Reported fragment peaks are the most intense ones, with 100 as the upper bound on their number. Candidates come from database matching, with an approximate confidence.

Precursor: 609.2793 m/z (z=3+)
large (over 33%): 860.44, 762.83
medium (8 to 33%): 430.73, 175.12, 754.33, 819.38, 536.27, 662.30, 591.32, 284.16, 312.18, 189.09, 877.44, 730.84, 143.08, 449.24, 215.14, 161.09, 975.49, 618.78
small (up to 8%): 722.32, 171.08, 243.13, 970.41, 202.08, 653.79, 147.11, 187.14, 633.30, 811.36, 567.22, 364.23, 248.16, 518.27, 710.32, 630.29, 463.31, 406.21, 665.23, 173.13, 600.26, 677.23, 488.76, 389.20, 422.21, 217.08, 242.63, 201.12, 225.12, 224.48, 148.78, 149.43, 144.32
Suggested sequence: STLSNSNM(+15.99)DPNLSHHR, confident, 99%
Mods: oxidation on M8
Molecular formula: C72H116N26O28S
Monoisotopic mass: 1824.8173 Da
Precursor mass error: -0.7 ppm
Share of listed intensity explained: 78%
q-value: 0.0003
Measured neutral mass: 1824.816 Da
Specificity: one end was not made by the enzyme
Fragment matches:
161.09: a(2)
171.08: b(2)-H2O
173.13: int LS-CO
175.12: y(1)
187.14: int TL-CO
189.09: b(2)
201.12: int LS
202.08: int SN
215.14: int TL
225.12: y(3)++
284.16: b(3)-H2O
312.18: y(2)
389.20: b(4)
422.21: y(7)-NH3++
430.73: y(7)++
449.24: y(3)
518.27: y(4)-H2O
536.27: y(4)
618.78: y(10)++
653.79: y(11)-NH3++
662.30: y(11)++
710.32: y(12)-H2O++
730.84: y(13)-CH4SO++
754.33: y(13)-NH3++
762.83: y(13)++
819.38: y(14)++
860.44: y(7)
975.49: y(8)

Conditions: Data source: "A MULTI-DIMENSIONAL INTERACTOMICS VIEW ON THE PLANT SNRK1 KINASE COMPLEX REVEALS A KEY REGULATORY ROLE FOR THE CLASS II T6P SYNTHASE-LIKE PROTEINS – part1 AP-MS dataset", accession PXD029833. Species sampled: Arabidopsis thaliana. Protease for the digest: trypsin.